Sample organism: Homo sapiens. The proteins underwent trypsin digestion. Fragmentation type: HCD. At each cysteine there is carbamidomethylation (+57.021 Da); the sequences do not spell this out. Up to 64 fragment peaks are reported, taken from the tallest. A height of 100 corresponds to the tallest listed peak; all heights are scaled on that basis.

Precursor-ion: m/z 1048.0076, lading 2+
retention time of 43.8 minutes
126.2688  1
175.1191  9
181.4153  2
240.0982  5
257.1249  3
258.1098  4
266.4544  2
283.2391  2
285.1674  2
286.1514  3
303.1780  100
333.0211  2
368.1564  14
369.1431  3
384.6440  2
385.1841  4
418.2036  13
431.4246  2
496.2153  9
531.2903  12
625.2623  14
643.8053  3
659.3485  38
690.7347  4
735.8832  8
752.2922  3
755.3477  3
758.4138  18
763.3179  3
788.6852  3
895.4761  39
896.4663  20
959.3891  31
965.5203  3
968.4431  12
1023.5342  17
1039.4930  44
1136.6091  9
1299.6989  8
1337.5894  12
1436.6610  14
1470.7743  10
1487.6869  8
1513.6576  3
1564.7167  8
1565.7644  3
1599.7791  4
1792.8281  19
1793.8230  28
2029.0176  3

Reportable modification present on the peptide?
Yes, the peptide is modified: cyclisation to pyroglutamate on the N-terminus.

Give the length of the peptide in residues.
17 amino acid residues.

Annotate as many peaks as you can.
175.1191,y1 +R
303.1780,y2 +Q
418.2036,y3 +D
531.2903,y4 +L
659.3485,y5 +Q
758.4138,y6 +V
895.4761,y7 +H
1023.5342,y8 +Q
1136.6091,y9 +L
735.8832,y12++ +GNY
1599.7791,y13 +E
240.0982,b2 +(-17.03)-QQ
368.1564,b3 +Q
496.2153,b4 +Q
625.2623,b5 +E
959.3891,b8 +GNY
1337.5894,b11 +LQH
1436.6610,b12 +V
1564.7167,b13 +Q
1792.8281,b15 +LD
285.1674,y2-H2O
286.1514,y2-NH3
1039.4930,precursor-NH3++
257.1249,internal-QQ
258.1098,internal-QE
385.1841,internal-QQQ
1793.8230,b15 M+1

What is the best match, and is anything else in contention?
(-17.03)-QQQQEGNYLQHVQLDQR
ID confidence: 0.99

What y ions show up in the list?
y1, y2, y3, y4, y5, y6, y7, y8, y9, y12 and y13.